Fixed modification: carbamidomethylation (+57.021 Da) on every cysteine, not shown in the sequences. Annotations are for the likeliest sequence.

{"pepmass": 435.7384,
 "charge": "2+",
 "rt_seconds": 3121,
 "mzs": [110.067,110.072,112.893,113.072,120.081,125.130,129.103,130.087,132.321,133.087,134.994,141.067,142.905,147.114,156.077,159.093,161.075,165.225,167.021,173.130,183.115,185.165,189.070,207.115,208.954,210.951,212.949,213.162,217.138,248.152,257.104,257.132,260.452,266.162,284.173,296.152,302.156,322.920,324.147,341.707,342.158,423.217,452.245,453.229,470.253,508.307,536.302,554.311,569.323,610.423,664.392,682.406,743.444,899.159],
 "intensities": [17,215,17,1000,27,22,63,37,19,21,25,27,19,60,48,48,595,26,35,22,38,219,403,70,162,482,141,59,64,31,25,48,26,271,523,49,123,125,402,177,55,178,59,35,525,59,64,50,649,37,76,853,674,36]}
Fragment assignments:
ion	m/z
y1	147.114
y2	284.173
y3	470.253
y4	569.323
y5	682.406
y5++	341.707
b2	189.070
b3	302.156
y1-H2O	129.103
y1-NH3	130.087
y2-H2O	266.162
y3-H2O	452.245
y3-NH3	453.229
a2	161.075
LV-CO internal	185.165
LV internal	213.162
WH-CO internal	296.152
WH internal	324.147
VWH internal	423.217
LVWH internal	536.302
imm. H	110.072
imm. W	159.093
Plausible peptides:
#1 GMLVWHK (99%)
Modified residues: none; Elemental formula: C41H63N11O8S; Precursor mass error: +4.7 ppm; Protein's organism: Homo sapiens

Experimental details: Sample species: Homo sapiens. The method of fragmentation was HCD.